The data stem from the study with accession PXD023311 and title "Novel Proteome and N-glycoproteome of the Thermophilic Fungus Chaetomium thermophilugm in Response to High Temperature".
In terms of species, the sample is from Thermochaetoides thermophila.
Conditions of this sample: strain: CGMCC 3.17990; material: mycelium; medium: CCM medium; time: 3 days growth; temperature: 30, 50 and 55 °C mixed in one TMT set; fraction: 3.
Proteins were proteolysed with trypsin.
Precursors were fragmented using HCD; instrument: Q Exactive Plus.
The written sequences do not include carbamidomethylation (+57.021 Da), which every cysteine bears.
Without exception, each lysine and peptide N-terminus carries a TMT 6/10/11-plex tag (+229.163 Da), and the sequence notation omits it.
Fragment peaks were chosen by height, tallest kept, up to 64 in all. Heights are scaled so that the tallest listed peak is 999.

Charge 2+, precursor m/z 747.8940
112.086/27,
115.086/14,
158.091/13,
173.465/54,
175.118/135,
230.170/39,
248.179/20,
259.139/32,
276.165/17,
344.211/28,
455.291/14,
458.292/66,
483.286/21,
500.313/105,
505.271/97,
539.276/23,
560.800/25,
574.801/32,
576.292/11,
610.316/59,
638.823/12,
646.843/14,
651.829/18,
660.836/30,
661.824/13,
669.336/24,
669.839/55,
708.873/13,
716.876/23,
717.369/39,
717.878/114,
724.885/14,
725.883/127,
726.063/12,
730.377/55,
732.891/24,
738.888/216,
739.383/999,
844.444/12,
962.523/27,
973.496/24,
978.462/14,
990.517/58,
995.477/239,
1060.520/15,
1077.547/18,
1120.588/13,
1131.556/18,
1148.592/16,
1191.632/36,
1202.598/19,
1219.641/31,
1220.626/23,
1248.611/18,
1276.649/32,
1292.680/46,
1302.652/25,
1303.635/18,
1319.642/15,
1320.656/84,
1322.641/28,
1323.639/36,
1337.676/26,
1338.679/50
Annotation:
- 175.118: y1
- 276.165: y2
- 505.271: y5
- 995.477: y9
- 576.292: y10++
- 344.211: b1
- 500.313: b2
- 990.517: b6
- 1077.547: b7
- 539.276: b7++
- 1148.592: b8
- 574.801: b8++
- 610.316: b9++
- 660.836: b10++
- 158.091: y1-NH3
- 259.139: y2-NH3
- 483.286: b2-NH3
- 844.444: b5-NH3
- 973.496: b6-NH3
- 1060.520: b7-NH3
- 1131.556: b8-NH3
- 1202.598: b9-NH3
- 1302.652: b10-H2O
- 1303.635: b10-NH3
- 651.829: b10-H2O++
- 962.523: a6
- 1120.588: a8
- 738.888: precursor-H2O++
- 739.383: precursor-NH3++
- 112.086: imm(R-NH3)
- 230.170: cleaved tag
Peptide candidates: {"NRPTYESAATR": "very strong"}
Elemental formula: C60[13C]4H104N19[15N]O21 | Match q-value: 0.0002 | Protein: Carnitine O-acetyltransferase, mitochondrial (CTHT_0034140, G0S646) | Organism: Chaetomium thermophilum | Neutral mass: 1493.773 Da